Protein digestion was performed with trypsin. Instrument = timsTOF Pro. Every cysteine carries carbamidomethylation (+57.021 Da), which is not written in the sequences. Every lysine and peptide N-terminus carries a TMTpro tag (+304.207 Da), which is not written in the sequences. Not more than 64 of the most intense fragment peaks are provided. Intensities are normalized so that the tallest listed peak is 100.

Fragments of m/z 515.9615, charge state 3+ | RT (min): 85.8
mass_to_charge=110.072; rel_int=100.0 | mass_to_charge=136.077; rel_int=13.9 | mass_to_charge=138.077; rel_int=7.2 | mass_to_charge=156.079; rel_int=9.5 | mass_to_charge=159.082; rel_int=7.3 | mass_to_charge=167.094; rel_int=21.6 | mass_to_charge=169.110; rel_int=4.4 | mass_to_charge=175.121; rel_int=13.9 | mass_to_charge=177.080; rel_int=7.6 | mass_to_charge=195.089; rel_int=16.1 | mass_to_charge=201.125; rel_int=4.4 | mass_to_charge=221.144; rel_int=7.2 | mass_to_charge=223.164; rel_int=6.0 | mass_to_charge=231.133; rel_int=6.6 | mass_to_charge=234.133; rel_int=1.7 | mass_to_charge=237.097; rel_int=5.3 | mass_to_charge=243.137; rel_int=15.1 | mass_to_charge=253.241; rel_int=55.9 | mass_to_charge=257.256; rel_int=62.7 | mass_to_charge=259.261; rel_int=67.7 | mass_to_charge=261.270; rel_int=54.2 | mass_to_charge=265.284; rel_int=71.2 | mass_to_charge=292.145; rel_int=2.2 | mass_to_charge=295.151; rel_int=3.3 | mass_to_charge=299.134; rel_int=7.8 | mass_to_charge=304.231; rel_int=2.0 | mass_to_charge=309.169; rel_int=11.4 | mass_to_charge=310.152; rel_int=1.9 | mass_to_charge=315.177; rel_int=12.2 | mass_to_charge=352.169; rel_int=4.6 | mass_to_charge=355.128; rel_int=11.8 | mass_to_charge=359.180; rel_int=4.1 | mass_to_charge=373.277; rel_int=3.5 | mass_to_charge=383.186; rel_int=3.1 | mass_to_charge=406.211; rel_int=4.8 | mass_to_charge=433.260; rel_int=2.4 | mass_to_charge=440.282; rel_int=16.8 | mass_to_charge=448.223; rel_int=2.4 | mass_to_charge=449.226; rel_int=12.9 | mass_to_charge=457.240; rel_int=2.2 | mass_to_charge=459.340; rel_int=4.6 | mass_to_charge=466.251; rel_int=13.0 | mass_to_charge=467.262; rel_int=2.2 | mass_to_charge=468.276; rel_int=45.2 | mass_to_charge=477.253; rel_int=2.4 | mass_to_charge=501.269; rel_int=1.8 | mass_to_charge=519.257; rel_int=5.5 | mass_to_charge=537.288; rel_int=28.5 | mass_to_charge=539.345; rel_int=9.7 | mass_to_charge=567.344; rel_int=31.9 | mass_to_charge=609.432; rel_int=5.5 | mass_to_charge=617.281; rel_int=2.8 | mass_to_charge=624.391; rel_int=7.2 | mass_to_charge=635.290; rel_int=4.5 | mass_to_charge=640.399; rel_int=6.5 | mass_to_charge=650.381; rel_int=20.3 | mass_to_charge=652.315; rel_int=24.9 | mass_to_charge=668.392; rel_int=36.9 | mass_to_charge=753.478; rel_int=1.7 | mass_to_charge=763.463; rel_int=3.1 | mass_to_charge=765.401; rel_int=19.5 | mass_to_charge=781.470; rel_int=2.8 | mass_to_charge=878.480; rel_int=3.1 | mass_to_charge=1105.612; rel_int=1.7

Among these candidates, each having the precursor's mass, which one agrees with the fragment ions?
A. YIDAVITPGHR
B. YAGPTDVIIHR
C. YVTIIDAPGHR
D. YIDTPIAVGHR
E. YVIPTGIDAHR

C (YVTIIDAPGHR). Matched b and y fragment ions: 3 for A, 2 for B, 10 for C, 2 for D and 3 for E.

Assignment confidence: 99%
Identified fragments: 110.07 (Imm-H), 136.08 (Imm-Y), 167.09 (int. GH-CO), 175.12 (y(1)), 195.09 (int. GH), 201.13 (int. VT), 295.15 (y(2)-NH3), 352.17 (y(3)-NH3), 440.28 (a(1)), 449.23 (y(4)-NH3), 466.25 (y(4)), 468.28 (b(1)), 537.29 (y(5)), 539.35 (a(2)), 567.34 (b(2)), 635.29 (y(6)-NH3), 640.40 (a(3)), 650.38 (b(3)-H2O), 652.32 (y(6)), 668.39 (b(3)), 753.48 (a(4)), 763.46 (b(4)-H2O), 765.40 (y(7)), 781.47 (b(4)), 878.48 (y(8))